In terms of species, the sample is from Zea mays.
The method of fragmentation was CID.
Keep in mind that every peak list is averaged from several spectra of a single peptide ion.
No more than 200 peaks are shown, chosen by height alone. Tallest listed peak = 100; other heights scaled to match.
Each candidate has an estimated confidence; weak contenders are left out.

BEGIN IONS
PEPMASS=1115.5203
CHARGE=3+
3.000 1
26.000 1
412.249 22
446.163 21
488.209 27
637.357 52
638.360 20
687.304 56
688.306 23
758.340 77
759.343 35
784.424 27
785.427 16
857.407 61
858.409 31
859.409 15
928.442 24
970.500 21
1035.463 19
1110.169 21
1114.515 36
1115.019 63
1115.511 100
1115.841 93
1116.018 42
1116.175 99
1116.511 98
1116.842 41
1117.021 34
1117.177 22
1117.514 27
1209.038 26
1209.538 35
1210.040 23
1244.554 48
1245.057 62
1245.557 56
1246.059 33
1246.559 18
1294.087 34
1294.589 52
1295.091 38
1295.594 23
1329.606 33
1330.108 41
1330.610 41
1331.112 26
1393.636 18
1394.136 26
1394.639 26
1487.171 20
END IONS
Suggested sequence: GAIMDAQAVADAC[Carbamidomethyl]SSGHIAGYGGDVWFPQPAPK 90%
PTMs: carbamidomethylation on C13 | Chemical formula: C147H218N40O46S2 | Monoisotopic mass: 3343.5390 Da | Share of listed intensity explained: 82% | Cleavages seen: 10 of 32 | Order not fixed by the main ion series: G1-D5, D11-V25, P28-Q29, P30-K33
Matched peaks:
412.25,y4
446.16,int(MDAQ)
488.21,b5
637.36,y6
638.36,y6 isotope
687.30,b7
688.31,b7 isotope
758.34,b8
759.34,b8 isotope
784.42,y7
785.43,y7 isotope
857.41,b9
858.41,b9 isotope
859.41,b9 2nd isotope
928.44,b10
970.50,y8
1115.51,precursor 3+
1115.84,precursor 3+ isotope
1116.18,precursor 3+ 2nd isotope
1116.51,precursor 3+ 3rd isotope
1209.04,y23 2+
1209.54,y23 2+ isotope
1210.04,y23 2+ 2nd isotope
1244.55,y24 2+
1245.06,y24 2+ isotope
1245.56,y24 2+ 2nd isotope
1246.06,y24 2+ 3rd isotope
1294.09,y25 2+
1294.59,y25 2+ isotope
1295.09,y25 2+ 2nd isotope
1295.59,y25 2+ 3rd isotope
1329.61,y26 2+
1330.11,y26 2+ isotope
1330.61,y26 2+ 2nd isotope
1331.11,y26 2+ 3rd isotope
1393.64,y27 2+
1394.14,y27 2+ isotope
1394.64,y27 2+ 2nd isotope